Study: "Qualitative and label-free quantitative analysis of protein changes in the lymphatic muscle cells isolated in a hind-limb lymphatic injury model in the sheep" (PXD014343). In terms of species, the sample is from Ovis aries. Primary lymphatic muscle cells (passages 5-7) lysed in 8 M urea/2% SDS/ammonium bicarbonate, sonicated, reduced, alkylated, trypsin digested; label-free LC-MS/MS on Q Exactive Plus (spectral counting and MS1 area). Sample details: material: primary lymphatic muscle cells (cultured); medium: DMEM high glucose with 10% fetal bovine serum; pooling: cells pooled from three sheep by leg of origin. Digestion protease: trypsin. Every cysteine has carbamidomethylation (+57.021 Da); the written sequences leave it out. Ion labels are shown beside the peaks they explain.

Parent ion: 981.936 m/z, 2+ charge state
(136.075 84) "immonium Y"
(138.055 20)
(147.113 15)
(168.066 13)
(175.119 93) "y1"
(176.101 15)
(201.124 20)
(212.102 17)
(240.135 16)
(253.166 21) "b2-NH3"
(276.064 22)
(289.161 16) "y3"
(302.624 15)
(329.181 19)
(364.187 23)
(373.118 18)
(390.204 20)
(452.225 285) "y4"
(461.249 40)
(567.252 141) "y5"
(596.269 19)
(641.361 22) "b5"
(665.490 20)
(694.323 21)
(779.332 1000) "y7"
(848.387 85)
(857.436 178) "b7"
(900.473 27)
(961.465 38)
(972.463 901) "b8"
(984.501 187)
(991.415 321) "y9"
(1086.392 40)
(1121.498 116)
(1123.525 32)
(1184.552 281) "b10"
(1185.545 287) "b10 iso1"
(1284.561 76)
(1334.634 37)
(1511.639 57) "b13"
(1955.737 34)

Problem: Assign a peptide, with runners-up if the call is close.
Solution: IRLEETDDPDPDDYGGR
Reliability: 99%

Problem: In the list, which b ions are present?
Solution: b5, b7, b8, b10 and b13.

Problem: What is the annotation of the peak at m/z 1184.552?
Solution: The signal at m/z 1184.552 corresponds to b10, namely the first 10 residues (IRLEETDDPD), charge 1+.

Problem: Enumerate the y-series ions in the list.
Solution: y1, y3, y4, y5, y7 and y9.